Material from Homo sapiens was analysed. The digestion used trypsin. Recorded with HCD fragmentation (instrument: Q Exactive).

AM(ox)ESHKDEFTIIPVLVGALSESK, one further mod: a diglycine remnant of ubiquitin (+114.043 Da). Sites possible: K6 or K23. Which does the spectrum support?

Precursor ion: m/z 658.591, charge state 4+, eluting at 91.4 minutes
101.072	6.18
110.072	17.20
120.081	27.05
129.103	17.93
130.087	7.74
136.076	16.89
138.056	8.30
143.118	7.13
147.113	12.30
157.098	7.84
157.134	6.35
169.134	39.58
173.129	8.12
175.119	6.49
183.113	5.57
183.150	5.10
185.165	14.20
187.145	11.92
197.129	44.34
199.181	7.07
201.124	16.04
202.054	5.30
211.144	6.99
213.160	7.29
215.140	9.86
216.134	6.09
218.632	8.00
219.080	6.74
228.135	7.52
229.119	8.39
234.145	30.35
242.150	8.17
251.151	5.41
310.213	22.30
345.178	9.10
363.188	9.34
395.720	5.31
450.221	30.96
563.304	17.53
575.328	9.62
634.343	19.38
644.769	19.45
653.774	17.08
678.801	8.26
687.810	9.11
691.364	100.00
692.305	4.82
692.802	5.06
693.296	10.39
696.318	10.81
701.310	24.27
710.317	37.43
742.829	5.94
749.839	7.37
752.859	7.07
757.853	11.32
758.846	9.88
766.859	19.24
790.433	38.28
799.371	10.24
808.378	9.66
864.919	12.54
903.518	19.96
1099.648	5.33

Assigned site K6: AM(ox)ESHK(gg)DEFTIIPVLVGALSESK. Take y7 at 691.364, b11++ at 710.317 and y8 at 790.433: this evidence fits K6 and not K23.

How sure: 0.99
Peak identities: 110.072 immonium H | 120.081 immonium F | 129.103 y1-H2O | 130.087 y1-NH3 | 147.113 y1 | 157.098 internal-VG | 169.134 internal-PV-CO | 173.129 internal-LS-CO | 183.113 internal-LS-H2O | 183.150 internal-IP-CO | 185.165 internal-VL-CO | 187.145 internal-TI-CO | 197.129 internal-PV | 201.124 internal-LS | 211.144 internal-IP | 213.160 internal-VL | 215.140 internal-TI | 216.134 y2-H2O | 219.080 b2 | 228.135 internal-VGA | 234.145 y2 | 242.150 internal-GAL | 310.213 internal-IPV | 345.178 y3-H2O | 363.188 y3 | 395.720 y8++ | 450.221 y4 | 563.304 y5 | 634.343 y6 | 644.769 b10-H2O++ | 653.774 b10++ | 691.364 y7 | 701.310 b11-H2O++ | 710.317 b11++ | 757.853 b12-H2O++ | 766.859 b12++ | 790.433 y8 | 864.919 b14++ | 903.518 y9 | 1099.648 y11